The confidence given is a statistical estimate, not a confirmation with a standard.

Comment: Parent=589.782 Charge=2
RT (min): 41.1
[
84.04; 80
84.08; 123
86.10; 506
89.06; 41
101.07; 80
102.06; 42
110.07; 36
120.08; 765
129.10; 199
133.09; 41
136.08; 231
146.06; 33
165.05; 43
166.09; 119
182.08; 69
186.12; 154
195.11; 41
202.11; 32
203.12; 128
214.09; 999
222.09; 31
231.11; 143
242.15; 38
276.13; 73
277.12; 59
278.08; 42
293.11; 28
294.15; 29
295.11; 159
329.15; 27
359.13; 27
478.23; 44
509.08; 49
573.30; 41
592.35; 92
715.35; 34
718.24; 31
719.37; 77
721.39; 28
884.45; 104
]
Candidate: FM[Oxidation]YEGKLQF
Conf.: confident
Molecular formula: C56H79N11O15S | Monoisotopic mass: 1177.5478 Da | Precursor neutral mass: 1177.549 Da | Stretches of unproven order: F1-M2, G5-L7
What each peak is: immonium F (120.08), immonium L/I (86.10), immonium Y (136.08), b2 (295.11), internal GK (186.12), b2-CH4SO (231.11), immonium K-NH3 (84.08), y1 (166.09), y7 (884.45), y5 (592.35), immonium E-H2O (84.04), immonium Q (101.07), y2-H2O (276.13), y2-NH3 (277.12), internal YEGK (478.23), immonium E (102.06), internal LQ (242.15), y2 (294.15), internal YE (293.11), y6 (721.39)

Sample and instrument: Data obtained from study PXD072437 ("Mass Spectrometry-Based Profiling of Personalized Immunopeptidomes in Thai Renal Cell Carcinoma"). The analysed material came from Homo sapiens. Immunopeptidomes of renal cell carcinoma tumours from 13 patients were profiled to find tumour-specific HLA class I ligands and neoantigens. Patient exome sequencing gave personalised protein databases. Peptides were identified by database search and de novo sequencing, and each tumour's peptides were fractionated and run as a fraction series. Sample conditions: material: kidney tumour tissue; clinical group: renal cell carcinoma; extract: HLA class I immunopeptides (W6/32 immunoprecipitation); fraction: 6. Digestion protocol: none (no protease). Spectrometer: Q Exactive HF.